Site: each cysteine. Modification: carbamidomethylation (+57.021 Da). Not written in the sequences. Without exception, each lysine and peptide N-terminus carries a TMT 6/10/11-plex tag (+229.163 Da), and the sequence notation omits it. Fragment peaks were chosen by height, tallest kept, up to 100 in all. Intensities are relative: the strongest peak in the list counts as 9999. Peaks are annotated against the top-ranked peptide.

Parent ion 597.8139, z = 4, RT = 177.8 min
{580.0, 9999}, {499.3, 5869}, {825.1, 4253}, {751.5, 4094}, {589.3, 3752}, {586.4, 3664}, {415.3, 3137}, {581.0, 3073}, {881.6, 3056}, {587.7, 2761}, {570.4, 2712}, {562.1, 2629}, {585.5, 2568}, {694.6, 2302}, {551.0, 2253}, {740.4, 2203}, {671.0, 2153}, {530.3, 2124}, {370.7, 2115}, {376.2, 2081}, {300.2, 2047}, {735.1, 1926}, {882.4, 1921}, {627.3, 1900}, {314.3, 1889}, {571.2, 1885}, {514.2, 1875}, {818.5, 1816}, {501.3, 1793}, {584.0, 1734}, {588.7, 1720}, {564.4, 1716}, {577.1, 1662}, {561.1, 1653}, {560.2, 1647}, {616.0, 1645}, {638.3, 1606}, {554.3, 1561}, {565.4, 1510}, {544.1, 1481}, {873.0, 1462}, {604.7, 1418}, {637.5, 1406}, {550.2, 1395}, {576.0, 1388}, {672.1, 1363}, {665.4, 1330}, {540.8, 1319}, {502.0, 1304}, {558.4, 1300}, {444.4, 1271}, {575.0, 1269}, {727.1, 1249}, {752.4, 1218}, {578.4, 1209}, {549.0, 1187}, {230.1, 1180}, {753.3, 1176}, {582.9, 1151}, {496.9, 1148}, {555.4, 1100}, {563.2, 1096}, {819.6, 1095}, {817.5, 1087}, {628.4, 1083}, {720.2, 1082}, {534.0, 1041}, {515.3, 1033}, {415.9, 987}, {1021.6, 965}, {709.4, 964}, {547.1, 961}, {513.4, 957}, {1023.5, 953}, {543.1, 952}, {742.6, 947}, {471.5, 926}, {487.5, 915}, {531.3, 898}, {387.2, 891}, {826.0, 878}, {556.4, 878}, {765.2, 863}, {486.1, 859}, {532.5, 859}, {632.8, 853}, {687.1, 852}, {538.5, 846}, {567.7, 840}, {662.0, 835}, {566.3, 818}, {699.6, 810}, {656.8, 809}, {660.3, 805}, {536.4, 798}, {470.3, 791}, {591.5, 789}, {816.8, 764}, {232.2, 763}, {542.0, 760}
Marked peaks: 232.2 y2 +GR, 589.3 y5 +ELD, 530.3 y9^2+, 587.7 y10^2+ +D, 637.5 y11^2+ +V, 751.5 y13^2+ +NN, 825.1 y14^2+ +F, 881.6 y15^2+ +L, 514.2 b2 +HF, 627.3 b3 +I, 740.4 b4 +L, 665.4 b9^2+, 1021.6 b15^2+
Proposed sequence: HFILFNNVDGHLYELDGR
Probability correct: 0.99
Other candidates: none
Modified residues: only the fixed ones | Elemental formula: C107[13C]4H163N28[15N]O30 | Mass error: +1.7 ppm | Protein match: Ubiquitin carboxyl-terminal hydrolase isozyme L1 (Uchl1, Q9R0P9) | Species: Mus musculus | Cleavage: one end was not made by the enzyme | Order taken from the database: H1-F2, G10-Y13, E14-L15, G17-R18

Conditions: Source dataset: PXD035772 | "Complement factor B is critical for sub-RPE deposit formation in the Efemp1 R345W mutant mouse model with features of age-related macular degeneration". The sample under study is from Mus musculus. The digest was prepared with trypsin. Instrument: Orbitrap Fusion Lumos (fragmentation by CID). Fragment tolerance: 0.5 m/z.